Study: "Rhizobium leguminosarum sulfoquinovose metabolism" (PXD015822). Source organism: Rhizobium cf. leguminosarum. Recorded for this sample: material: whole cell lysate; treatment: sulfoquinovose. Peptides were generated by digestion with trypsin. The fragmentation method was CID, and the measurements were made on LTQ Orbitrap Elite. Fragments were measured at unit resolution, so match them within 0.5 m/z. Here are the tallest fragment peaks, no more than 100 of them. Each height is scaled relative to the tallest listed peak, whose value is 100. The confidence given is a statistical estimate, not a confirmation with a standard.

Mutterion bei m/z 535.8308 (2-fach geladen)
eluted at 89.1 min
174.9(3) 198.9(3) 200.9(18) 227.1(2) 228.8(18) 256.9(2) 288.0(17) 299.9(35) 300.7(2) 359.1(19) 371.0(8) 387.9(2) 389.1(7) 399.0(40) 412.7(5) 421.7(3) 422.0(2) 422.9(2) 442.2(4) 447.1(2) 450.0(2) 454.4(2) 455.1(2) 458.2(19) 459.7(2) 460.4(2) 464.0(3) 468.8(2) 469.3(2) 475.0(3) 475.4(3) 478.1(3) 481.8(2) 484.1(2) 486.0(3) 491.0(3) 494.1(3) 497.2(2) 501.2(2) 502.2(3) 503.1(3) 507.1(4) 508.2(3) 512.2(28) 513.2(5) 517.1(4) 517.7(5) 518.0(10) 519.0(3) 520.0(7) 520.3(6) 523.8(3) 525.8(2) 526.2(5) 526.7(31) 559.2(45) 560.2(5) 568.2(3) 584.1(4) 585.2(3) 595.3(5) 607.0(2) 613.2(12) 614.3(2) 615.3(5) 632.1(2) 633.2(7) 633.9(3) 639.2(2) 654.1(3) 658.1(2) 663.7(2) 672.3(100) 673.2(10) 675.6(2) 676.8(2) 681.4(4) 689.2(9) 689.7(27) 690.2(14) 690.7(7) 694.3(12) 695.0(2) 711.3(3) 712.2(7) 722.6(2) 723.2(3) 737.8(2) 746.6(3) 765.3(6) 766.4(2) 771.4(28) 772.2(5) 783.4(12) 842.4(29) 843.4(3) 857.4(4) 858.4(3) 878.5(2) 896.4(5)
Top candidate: DLAVLTVALR
Est. probability: 99%
Modifications: none
Calculated mass: 1069.6495 Da
Error: -2.3 ppm
Matched intensity: 65%
Backbone bonds with an ion: 8 of 9
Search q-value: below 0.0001
Assignments:
288.0 → y2 +LR
359.1 → y3 +A
458.2 → y4 +V
559.2 → y5 +T
672.3 → y6 +L
771.4 → y7 +V
842.4 → y8 +A
228.8 → b2 +DL
299.9 → b3 +A
399.0 → b4 +V
512.2 → b5 +L
613.2 → b6 +T
712.2 → b7 +V
783.4 → b8 +A
896.4 → b9 +L
595.3 → b6-H2O
694.3 → b7-H2O
765.3 → b8-H2O
878.5 → b9-H2O
200.9 → a2
526.7 → parent-H2O++
513.2 → b5 isotope
560.2 → y5 isotope
614.3 → b6 isotope
673.2 → y6 isotope
766.4 → b8-H2O isotope
772.2 → y7 isotope
843.4 → y8 isotope